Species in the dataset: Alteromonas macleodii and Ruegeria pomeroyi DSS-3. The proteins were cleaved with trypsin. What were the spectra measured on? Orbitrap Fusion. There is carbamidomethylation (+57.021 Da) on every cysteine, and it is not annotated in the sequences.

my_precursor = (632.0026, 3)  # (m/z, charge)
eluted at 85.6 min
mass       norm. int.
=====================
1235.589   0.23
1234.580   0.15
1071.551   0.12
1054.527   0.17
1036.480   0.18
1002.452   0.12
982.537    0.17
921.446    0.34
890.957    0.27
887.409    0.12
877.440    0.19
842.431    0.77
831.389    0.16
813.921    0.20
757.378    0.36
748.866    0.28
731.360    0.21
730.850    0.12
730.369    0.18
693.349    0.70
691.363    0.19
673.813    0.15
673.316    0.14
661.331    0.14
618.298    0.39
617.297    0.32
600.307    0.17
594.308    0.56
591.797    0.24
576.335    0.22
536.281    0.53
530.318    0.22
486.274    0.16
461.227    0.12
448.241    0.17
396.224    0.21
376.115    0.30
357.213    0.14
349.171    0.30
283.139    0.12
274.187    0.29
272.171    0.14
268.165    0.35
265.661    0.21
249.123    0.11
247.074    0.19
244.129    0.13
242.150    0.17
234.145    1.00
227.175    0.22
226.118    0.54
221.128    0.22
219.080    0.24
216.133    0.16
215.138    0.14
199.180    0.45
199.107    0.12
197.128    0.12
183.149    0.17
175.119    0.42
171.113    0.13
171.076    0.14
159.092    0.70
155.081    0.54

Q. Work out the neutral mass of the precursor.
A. It comes to 1892.986 Da, via (m/z − 1.00728) × 3.

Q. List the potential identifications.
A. LPGLQWQPTEVDAQRR (99%)

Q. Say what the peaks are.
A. 159.092 W immonium, 175.119 y1, 183.149 a2, 265.661 y4^2, 268.165 b3, 396.224 int(PGLQ), 530.318 y4, 536.281 y9^2, 591.797 y10-17^2, 594.308 y15^3, 600.307 y10^2, 693.349 y11^2, 748.866 y12-17^2, 757.378 y12^2, 813.921 y13^2, 842.431 y14^2, 890.957 y15^2, 1054.527 y9-17, 1071.551 y9